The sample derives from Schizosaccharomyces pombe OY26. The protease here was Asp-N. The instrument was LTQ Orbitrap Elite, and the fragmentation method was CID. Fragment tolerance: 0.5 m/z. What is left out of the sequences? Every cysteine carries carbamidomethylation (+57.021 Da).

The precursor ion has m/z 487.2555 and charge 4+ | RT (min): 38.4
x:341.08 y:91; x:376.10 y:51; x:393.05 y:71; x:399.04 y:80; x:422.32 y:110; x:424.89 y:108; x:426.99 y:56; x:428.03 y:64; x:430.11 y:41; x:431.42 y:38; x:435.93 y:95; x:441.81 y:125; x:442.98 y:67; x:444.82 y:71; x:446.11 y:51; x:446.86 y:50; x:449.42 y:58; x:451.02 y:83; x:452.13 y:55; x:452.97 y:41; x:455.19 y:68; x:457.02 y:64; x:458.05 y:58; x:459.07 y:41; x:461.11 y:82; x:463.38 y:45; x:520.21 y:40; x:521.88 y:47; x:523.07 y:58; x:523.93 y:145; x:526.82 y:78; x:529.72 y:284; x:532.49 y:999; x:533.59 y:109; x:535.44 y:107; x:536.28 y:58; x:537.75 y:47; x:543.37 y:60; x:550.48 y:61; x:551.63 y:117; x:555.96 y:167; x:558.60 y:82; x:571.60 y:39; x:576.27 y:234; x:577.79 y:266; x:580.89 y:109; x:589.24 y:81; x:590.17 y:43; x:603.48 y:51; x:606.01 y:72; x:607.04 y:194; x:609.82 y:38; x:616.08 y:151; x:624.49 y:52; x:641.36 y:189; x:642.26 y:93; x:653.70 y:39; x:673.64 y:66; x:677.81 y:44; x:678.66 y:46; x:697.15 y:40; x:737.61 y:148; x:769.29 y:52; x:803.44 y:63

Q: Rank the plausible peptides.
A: TDKKPEVEHLQGENPPK
Probability correct: 99%
Competing matches: none in contention

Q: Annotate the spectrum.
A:
341.08 y(3)+
441.81 y(8)++
523.93 b(9)-H2O++
532.49 b(9)++
589.24 b(10)++
641.36 y(6)+
642.26 y(6)+ 13C
737.61 y(13)++ or b(13)-H2O++
769.29 y(7)+

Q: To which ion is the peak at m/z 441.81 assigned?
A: m/z 441.81 is labelled y(8)++, which refers to the last 8 residues (LQGENPPK), charge 2+.

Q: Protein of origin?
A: Cell division cycle protein 48 (cdc48, Q9P3A7), residues 8 to 24.